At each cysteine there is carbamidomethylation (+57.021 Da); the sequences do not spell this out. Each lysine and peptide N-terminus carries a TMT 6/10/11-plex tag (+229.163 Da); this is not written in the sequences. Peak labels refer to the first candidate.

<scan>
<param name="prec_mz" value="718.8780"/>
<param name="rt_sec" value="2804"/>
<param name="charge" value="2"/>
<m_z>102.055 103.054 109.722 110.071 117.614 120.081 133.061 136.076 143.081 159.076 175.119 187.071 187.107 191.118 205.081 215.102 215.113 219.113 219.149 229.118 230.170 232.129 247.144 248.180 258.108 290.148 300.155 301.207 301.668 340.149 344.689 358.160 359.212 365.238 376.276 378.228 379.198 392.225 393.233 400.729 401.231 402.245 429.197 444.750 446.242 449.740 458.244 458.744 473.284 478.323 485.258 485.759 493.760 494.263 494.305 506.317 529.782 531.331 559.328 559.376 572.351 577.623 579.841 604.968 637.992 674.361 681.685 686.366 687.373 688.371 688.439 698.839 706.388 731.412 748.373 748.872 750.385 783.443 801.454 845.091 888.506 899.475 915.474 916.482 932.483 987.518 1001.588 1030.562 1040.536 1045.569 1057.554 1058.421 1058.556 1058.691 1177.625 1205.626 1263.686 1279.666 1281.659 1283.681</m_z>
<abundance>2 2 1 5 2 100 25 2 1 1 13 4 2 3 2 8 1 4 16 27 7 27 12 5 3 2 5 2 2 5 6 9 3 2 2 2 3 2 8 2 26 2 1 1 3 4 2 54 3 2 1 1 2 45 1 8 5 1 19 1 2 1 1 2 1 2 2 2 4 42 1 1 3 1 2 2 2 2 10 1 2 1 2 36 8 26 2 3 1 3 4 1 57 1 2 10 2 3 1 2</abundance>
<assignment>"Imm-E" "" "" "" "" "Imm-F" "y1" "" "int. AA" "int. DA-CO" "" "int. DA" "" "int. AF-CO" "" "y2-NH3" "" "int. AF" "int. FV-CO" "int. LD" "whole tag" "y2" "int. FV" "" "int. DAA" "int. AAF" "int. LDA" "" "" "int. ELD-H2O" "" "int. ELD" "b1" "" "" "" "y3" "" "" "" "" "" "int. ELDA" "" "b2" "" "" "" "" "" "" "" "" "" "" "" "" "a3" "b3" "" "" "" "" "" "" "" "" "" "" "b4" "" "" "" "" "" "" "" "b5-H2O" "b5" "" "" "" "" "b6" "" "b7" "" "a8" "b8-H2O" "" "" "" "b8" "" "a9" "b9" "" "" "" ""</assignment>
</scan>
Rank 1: ESIELDAAFVN (prob. 0.99)
Modifications: only the fixed ones
Chemical formula: C61[13C]4H102N13[15N]O22
Monoisotopic mass: 1435.7398 Da
Precursor mass error: +1.2 ppm
Bond coverage: 10 of 10
Order not fixed by the main ion series: none

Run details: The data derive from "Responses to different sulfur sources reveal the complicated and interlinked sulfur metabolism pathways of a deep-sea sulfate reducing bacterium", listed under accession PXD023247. The sample originates from Oceanidesulfovibrio marinus. The sample: run type: fraction series; strain: CS1; material: cells. Proteolysis: trypsin. The instrument was Q Exactive Plus, and the fragmentation method was HCD.